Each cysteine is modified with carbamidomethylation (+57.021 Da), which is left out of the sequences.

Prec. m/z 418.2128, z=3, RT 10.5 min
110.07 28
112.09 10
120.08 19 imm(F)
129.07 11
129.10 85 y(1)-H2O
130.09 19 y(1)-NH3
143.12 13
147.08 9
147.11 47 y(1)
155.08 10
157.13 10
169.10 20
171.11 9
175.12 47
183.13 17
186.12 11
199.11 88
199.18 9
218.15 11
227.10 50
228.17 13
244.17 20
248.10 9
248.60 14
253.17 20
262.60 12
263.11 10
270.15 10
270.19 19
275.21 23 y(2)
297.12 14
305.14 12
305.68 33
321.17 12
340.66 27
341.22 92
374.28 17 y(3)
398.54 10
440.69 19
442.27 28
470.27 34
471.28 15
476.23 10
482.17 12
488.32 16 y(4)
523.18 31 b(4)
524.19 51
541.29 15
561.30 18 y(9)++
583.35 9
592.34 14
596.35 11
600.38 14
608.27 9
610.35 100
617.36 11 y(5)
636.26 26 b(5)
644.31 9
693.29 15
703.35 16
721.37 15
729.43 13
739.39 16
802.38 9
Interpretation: MN(deam)EFLENVKK, probability 0.98
Chemical formula: C55H89N13O18S
Precursor mass error: -0.3 ppm
Intensity explained: 22%
Measured neutral mass: 1251.617 Da
Residues whose order the peaks leave open: N2-F4

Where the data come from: The analysed material came from Bos taurus. Experimental condition: strain: Holstein; material: rumen epithelium. For digestion, trypsin was used. Recorded with HCD fragmentation (instrument: Q Exactive HF).